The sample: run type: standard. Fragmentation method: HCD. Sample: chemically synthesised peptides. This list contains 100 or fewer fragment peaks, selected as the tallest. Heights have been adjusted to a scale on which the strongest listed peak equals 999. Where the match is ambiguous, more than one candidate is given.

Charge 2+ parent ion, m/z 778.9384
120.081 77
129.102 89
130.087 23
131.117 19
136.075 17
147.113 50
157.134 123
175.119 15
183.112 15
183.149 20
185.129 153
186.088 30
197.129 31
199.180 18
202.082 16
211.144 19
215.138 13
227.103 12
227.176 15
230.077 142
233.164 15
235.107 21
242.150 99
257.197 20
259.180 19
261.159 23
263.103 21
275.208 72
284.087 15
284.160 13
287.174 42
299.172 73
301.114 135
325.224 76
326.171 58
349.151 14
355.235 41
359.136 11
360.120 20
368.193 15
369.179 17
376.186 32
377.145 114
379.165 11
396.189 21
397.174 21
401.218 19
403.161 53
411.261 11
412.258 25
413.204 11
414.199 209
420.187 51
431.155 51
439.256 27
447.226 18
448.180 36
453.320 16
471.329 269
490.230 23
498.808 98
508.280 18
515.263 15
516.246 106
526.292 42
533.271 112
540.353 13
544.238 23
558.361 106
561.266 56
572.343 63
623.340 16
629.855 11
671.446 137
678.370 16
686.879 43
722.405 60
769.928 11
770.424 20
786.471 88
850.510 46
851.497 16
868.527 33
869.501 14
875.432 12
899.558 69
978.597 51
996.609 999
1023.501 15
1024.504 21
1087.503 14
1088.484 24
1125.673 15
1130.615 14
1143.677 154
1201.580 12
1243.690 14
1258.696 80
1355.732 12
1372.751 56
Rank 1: LANDFPLDLSPVKK (confident, 99%)
PTMs: none; Calculated monoisotopic mass: 1555.8610 Da; Precursor error: +0.8 ppm; Explained intensity: 78%; Backbone bonds with an ion: 11 of 13; Neutral mass: 1555.862 Da
Fragment ions:
147.113,y1
275.208,y2
471.329,y4
558.361,y5
671.446,y6
786.471,y7
899.558,y8
996.609,y9
498.808,y9^2
1143.677,y10
572.343,y10^2
1258.696,y11
629.855,y11^2
1372.751,y12
686.879,y12^2
185.129,b2
299.172,b3
414.199,b4
561.266,b5
129.102,y1-H2O
130.087,y1-NH3
257.197,y2-H2O
453.320,y4-H2O
540.353,y5-H2O
978.597,y9-H2O
1125.673,y10-H2O
1355.732,y12-NH3
678.370,y12-NH3^2
396.189,b4-H2O
397.174,b4-NH3
544.238,b5-NH3
157.134,a2
533.271,a5
769.928,precursor-H2O^2
770.424,precursor-NH3^2
183.149,int PL-CO
186.088,int AN
197.129,int PV
202.082,int ND-CO
211.144,int PL
230.077,int ND
235.107,int DF-CO
263.103,int DF
284.160,int SPV
301.114,int AND
325.224,int PVK
326.171,int PLD
377.145,int NDF
412.258,int SPVK
413.204,int DLSP
439.256,int PLDL
448.180,int ANDF
623.340,int PLDLSP
120.081,imm F